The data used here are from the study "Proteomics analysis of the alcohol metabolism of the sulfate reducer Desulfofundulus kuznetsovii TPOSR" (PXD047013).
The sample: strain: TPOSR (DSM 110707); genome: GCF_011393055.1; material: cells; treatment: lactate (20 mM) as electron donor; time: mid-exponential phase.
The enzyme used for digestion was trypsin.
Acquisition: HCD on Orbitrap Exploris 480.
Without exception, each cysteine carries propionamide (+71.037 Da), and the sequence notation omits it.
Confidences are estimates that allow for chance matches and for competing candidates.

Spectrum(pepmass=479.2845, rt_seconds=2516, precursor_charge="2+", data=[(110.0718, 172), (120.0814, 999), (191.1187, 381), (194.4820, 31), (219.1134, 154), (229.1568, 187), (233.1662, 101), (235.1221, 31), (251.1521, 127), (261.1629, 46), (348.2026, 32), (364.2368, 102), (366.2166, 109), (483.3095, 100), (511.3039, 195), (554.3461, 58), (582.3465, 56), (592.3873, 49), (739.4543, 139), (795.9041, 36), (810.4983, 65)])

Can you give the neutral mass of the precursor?
956.554 Da, where the mass equals 2 times (m/z − 1.00728).

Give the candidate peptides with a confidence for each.
FAFIIHPL (confidence 99%)

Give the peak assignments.
- immonium F, 120.0814
- a2, 191.1187
- internal-FIIH, 511.3039
- y2, 229.1568
- immonium H, 110.0718
- b2, 219.1134
- y6, 739.4543
- internal-IH, 251.1521
- y3, 366.2166
- internal-IIH, 364.2368
- internal-FI-CO, 233.1662
- y7, 810.4983
- y5, 592.3873
- internal-FI, 261.1629
- internal-HP, 235.1221

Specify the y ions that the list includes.
y2, y3, y5, y6 and y7.